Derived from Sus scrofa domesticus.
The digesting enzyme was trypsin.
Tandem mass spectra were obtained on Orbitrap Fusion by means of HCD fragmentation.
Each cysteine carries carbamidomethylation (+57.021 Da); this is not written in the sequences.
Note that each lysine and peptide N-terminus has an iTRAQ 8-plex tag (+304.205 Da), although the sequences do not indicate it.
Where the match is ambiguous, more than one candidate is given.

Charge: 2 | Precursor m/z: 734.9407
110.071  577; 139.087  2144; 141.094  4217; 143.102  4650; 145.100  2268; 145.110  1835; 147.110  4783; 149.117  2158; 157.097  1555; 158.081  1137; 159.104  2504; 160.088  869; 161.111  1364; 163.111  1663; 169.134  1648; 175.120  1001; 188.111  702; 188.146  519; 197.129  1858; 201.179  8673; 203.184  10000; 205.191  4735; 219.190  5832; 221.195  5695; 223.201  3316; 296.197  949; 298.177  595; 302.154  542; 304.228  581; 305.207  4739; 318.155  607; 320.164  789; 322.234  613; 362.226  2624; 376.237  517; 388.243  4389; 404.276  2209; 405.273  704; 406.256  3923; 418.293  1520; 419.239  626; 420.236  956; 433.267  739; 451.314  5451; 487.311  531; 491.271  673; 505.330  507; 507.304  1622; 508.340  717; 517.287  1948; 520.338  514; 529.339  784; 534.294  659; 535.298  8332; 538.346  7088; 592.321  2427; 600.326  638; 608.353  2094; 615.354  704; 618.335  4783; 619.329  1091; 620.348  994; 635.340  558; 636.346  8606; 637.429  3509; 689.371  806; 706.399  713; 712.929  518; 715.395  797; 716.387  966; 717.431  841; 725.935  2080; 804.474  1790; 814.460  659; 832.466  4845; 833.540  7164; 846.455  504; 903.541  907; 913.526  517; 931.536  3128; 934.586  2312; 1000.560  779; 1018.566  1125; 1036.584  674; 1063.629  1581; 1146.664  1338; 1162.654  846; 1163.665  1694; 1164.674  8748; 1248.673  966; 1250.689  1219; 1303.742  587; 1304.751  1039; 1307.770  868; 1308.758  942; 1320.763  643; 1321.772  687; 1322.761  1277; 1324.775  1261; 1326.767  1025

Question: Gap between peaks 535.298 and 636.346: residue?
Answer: The distance between the peaks is 101.048, which fits the residue mass of threonine (T), 101.048.

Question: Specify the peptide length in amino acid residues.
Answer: Number of residues: 8.

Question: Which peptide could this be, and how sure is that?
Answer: TETPVVSK (99%)

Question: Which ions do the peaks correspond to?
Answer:
y_1 451.314
y_2 538.346
y_5 833.540
y_6 934.586
y_7 1063.629
b_1 406.256
b_2 535.298
b_3 636.346
b_5 832.466
b_6 931.536
b_7 1018.566
y_2-H2O 520.338
b_2-H2O 517.287
b_3-H2O 618.335
b_4-H2O 715.395
b_5-H2O 814.460
b_6-H2O 913.526
b_7-H2O 1000.560
a_2 507.304
a_3 608.353
a_5 804.474
a_6 903.541
p-H2O++ 725.935
internal PVV 296.197
internal TPV 298.177

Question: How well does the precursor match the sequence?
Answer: Error in ppm: -6.1 (calculated m/z 734.9452).